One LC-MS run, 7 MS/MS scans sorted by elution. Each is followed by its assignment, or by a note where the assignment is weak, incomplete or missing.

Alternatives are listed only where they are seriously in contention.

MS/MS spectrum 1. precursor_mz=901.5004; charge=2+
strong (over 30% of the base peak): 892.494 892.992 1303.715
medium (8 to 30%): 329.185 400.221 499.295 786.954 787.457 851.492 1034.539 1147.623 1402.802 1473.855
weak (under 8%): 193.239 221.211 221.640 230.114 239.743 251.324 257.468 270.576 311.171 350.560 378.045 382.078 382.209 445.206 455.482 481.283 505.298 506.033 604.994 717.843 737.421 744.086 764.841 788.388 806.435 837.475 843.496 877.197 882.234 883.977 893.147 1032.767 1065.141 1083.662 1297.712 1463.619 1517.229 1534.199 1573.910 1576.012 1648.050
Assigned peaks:
230.114 → b2
311.171 → b3-18
329.185 → b3
382.209 → b4-18
400.221 → b4
481.283 → b5-18
499.295 → b5
505.298 → y4
737.421 → y13^2
786.954 → y14^2
787.457 → y14^2 13C
806.435 → y7
837.475 → y15^2
892.494 → precursor-18^2
892.992 → precursor-17^2
1034.539 → y8
1147.623 → y9
1297.712 → b12
1303.715 → y11
1402.802 → y12
1473.855 → y13
Assignment: QTVAVGVIK(+100.02)SVDKTEK 99%
Bond coverage: 9 of 15
Protein: Elongation factor 1-alpha (TEF1, P02994)
Residues the ladder does not order: G6-V7, S10-D12, K13-K16

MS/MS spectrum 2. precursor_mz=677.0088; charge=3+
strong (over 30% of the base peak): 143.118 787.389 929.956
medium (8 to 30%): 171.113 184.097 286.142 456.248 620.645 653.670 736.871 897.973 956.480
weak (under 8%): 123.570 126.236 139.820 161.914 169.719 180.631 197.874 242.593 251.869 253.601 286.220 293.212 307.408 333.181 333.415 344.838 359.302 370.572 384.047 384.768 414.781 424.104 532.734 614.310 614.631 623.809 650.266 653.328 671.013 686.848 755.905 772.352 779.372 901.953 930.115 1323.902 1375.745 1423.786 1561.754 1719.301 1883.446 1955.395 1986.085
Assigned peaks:
143.118 → a2
171.113 → b2
286.142 → internal-GK(+100.02)
456.248 → b4
653.328 → y17^3
736.871 → y13^2
787.389 → y14^2
929.956 → y16^2
Assignment: AVGK(+100.02)TTTDHISM(+15.99)AGPWLK 60%

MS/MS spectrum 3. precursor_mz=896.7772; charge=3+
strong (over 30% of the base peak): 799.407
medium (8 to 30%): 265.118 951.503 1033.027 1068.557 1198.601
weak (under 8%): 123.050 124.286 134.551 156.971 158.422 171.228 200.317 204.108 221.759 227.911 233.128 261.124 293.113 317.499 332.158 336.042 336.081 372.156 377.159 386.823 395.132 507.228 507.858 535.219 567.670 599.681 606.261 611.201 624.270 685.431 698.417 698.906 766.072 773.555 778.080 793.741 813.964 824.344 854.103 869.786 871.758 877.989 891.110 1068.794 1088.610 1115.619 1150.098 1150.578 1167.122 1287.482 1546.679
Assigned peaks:
233.128 → internal-YP-28
261.124 → internal-YP
265.118 → a2
293.113 → b2
372.156 → b3-18
535.219 → b4-18
606.261 → b5-18
624.270 → b5
685.431 → y6
698.417 → y12^2
799.407 → y20^3
877.989 → y15^2
891.110 → precursor-17^3
951.503 → y16^2
1033.027 → y17^2
1068.557 → y18^2
1150.098 → y19^2
1198.601 → y20^2
Assignment: EYPYAYM(+15.99)EETPGSK(+100.02)IKPQTVIK 60%; alternatively EYPYAYM(+15.99)EETPGSKIK(+100.02)PQTVIK 20%; alternatively EYPYAYM(+15.99)EETPGSKIKPQTVIK(+100.02) 10%
Localization is not certain.
Protein: Acetolactate synthase catalytic subunit, mitochondrial (ILV2, P07342)

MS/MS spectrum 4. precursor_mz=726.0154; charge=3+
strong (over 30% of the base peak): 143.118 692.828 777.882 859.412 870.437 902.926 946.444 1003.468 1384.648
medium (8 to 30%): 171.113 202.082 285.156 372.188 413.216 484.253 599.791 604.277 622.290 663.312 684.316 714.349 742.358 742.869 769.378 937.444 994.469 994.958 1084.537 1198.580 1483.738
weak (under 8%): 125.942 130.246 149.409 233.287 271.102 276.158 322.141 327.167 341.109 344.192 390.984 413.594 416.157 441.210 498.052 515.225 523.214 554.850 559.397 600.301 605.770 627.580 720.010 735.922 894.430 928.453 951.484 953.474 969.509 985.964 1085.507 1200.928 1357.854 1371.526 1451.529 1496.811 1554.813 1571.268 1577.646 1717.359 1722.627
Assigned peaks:
143.118 → a2
171.113 → b2
202.082 → internal-NS
276.158 → y2
285.156 → b3
322.141 → internal-SYA
344.192 → a4
372.188 → b4
413.216 → y3
416.157 → internal-WND
441.210 → b5-18
484.253 → y4
515.225 → internal-VWND
599.791 → y10^2
604.277 → b6-18
622.290 → b6
684.316 → y11-17^2
692.828 → y11^2
720.010 → precursor-18^3
742.358 → y12^2
769.378 → y6
777.882 → y13^2
859.412 → y14^2
870.437 → y7
894.430 → y15-17^2
902.926 → y15^2
937.444 → y16-18^2
946.444 → y16^2
951.484 → y8-18
969.509 → y8
994.469 → y17-18^2
994.958 → y17-17^2
1003.468 → y17^2
1084.537 → y9
1198.580 → y10
1384.648 → y11
1483.738 → y12
Assignment: GINSSYAVWNDVTGK(+100.02)AHEK 99%
Bond coverage: 15 of 18
Protein: Ketol-acid reductoisomerase, mitochondrial (ILV5, P06168)
Residues the ladder does not order: G1-I2, G14-K15, E18-K19

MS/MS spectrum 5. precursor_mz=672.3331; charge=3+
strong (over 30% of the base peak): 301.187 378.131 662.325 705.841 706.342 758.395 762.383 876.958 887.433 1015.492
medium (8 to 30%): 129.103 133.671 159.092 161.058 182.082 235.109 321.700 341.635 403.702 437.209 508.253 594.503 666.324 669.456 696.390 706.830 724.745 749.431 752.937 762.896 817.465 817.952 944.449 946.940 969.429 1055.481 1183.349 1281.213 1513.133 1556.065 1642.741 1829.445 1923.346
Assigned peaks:
129.103 → y1-18
159.092 → imm. W
301.187 → y3
437.209 → b7^2
508.253 → b9^2
666.324 → precursor-18^3
706.342 → b13-18^2
706.830 → b13-17^2
758.395 → y7
887.433 → y8
944.449 → b8
1015.492 → b9
Assignment: KDGASWK(+100.02)AAIEDGWVPGK 55%; alternatively K(+100.02)DGASWKAAIEDGWVPGK 30%
Localization is not certain.
Protein: Ketol-acid reductoisomerase, mitochondrial (ILV5, P06168)

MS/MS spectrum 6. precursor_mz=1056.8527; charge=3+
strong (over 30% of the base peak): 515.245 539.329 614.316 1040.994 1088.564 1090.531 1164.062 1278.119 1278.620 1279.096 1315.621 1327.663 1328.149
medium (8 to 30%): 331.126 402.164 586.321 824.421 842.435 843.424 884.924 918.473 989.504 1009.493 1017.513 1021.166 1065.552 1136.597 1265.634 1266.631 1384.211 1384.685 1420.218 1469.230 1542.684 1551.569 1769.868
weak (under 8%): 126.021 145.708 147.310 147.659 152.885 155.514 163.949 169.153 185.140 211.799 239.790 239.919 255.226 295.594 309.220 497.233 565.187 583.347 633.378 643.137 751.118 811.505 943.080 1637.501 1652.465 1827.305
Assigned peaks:
331.126 → b4
402.164 → b5
497.233 → b6-18
515.245 → b6
539.329 → y5
586.321 → a7
614.316 → b7
824.421 → b8-18
842.435 → b8
918.473 → y8
989.504 → b9
1040.994 → y18^2
1065.552 → y9
1088.564 → b10
1090.531 → y19^2
1164.062 → y20^2
1265.634 → y11
1266.631 → y11 13C
1278.119 → y21^2
1278.620 → y21^2 13C
1315.621 → b23^2
1327.663 → y22^2
1384.211 → y23^2
1469.230 → b26^2
Assignment: SGDAALVK(+100.02)FVPSKPM(+15.99)C(+57.02)VEAFSEYPPLGR 90%
Bond coverage: 12 of 27
Protein: Elongation factor 1-alpha (TEF1, P02994)
Residues the ladder does not order: S1-A4, P11-V17, E18-A19, S21-Y23, P24-L26, G27-R28

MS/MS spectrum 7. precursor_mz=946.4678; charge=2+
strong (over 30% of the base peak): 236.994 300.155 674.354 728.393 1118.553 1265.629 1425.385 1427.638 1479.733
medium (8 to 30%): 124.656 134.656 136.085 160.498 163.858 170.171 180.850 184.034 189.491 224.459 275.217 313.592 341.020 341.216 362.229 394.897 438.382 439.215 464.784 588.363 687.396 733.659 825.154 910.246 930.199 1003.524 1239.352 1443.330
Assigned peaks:
300.155 → b3
674.354 → y6
1003.524 → y8
1118.553 → y9
Assignment: LEGIDVFDTK(+100.02)PLDSSR 90%
Bond coverage: 4 of 15
Protein: Cytochrome c oxidase subunit 4, mitochondrial (COX4, P04037)
Residues the ladder does not order: L1-G3, I4-F7, T9-K10, P11-R16

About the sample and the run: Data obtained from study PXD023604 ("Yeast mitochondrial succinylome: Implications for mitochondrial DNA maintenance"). organism=Saccharomyces cerevisiae. The study maps lysine succinylation of proteins in purified mitochondria of Saccharomyces cerevisiae. Mitoplasts from wild type and an LSC1 deletion strain (succinyl-CoA ligase subunit) were analysed in biological triplicates, with anti-succinyllysine enrichment and a protein background aliquot. Experimental condition: material: mitochondria (mitoplasts); genotype: wild type; extract: anti-succinyllysine enrichment. enzyme=trypsin. Setup: LTQ Orbitrap Elite, HCD.